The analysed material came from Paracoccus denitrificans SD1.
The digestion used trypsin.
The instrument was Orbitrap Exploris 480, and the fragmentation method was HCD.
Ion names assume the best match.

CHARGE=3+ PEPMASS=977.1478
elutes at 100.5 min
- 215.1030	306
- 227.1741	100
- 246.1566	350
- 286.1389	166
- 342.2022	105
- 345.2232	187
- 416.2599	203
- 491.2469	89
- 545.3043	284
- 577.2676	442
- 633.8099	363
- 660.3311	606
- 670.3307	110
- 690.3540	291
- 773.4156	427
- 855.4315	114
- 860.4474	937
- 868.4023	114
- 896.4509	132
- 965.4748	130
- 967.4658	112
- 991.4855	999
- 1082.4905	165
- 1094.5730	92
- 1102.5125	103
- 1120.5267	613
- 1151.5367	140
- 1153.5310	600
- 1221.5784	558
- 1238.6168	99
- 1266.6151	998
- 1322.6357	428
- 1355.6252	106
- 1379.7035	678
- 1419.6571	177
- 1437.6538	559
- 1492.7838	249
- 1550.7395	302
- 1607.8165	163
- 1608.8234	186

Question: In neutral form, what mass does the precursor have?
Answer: 2928.422 Da [(m/z − 1.00728) × 3].

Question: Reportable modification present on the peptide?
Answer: No reportable modification.

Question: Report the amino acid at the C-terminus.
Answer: Arginine, i.e. R.

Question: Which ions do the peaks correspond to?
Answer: 246.1566 -> y2 | 345.2232 -> y3 | 416.2599 -> y4 | 545.3043 -> y5 | 660.3311 -> y6 | 773.4156 -> y7 | 860.4474 -> y8 | 991.4855 -> y9 | 1120.5267 -> y10 | 1221.5784 -> y11 | 1322.6357 -> y12 | 1437.6538 -> y13 | 1550.7395 -> y14 | 215.1030 -> b2 | 286.1389 -> b3 | 670.3307 -> b6 | 967.4658 -> b9 | 1082.4905 -> b10 | 1153.5310 -> b11 | 577.2676 -> b11 2+ | 1266.6151 -> b12 | 633.8099 -> b12 2+ | 1379.7035 -> b13 | 690.3540 -> b13 2+ | 1492.7838 -> b14 | 1607.8165 -> b15 | 1102.5125 -> y10-H2O | 1419.6571 -> y13-H2O | 896.4509 -> b17-H2O 2+ | 1238.6168 -> a12 | 227.1741 -> int LL | 342.2022 -> int LLD | 1608.8234 -> b15 isotope

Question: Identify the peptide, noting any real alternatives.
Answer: DVAPMRPAEDALLLDTTEMSIDEAVAR
Conf.: 99%

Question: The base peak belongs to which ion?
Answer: The signal at m/z 991.4855 is annotated y9: the last 9 residues (MSIDEAVAR), charge 1+.